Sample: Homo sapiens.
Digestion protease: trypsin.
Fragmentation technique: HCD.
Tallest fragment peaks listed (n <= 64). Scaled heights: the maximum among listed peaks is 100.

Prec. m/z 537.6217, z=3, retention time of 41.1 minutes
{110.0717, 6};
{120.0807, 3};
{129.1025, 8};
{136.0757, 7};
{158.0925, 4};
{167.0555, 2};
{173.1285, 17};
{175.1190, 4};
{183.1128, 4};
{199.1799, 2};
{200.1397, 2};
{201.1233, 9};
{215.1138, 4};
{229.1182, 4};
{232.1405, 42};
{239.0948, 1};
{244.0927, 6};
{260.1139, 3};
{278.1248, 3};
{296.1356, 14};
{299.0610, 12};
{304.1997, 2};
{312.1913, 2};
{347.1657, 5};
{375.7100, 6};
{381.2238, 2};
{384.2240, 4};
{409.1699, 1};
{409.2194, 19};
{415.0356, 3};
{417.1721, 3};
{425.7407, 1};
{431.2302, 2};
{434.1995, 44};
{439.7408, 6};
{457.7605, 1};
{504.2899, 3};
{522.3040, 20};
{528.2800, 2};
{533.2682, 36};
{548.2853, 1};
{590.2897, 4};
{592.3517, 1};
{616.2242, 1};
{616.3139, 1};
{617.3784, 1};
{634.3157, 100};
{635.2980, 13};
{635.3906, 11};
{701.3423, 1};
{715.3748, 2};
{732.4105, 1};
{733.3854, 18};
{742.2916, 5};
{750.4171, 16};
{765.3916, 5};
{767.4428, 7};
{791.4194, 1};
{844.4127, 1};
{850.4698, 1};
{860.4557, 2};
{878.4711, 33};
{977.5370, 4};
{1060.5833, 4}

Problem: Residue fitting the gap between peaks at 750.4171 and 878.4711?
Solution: Taking the difference yields 128.0540, in agreement with glutamine (Q), residue mass 128.0586.

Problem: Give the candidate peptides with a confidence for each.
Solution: ASHLLLDQVTVSDGR
Reliability: secure, 99%

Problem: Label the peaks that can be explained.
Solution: 110.0717 immonium H, 158.0925 y1-NH3, 173.1285 int(VT-CO), 175.1190 y1, 183.1128 int(VT-H2O), 201.1233 int(VT), 215.1138 y2-NH3, 229.1182 int(LD), 232.1405 y2, 244.0927 int(DQ), 278.1248 b3-H2O, 296.1356 b3, 347.1657 y3, 375.7100 b7(2+), 381.2238 a4, 409.2194 b4, 417.1721 y4-NH3, 434.1995 y4, 439.7408 b8(2+), 504.2899 b5-H2O, 522.3040 b5, 533.2682 y5, 617.3784 b6-H2O, 634.3157 y6, 635.3906 b6, 715.3748 y7-H2O, 732.4105 b7-H2O, 733.3854 y7, 750.4171 b7, 844.4127 y8-NH3, 860.4557 b8-H2O, 878.4711 b8, 977.5370 b9, 1060.5833 b10-H2O

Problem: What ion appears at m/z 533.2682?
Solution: The m/z 533.2682 peak is y5, meaning the last 5 residues (VSDGR), charge 1+.

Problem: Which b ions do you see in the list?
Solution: b3, b4, b5, b6, b7, b8 and b9.

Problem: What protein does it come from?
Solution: Cadherin EGF LAG seven-pass G-type receptor 3 (CELSR3, Q9NYQ7), residues 1833 to 1847.

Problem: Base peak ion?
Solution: The annotation at m/z 634.3157 is y6, which stands for the last 6 residues (TVSDGR), charge 1+.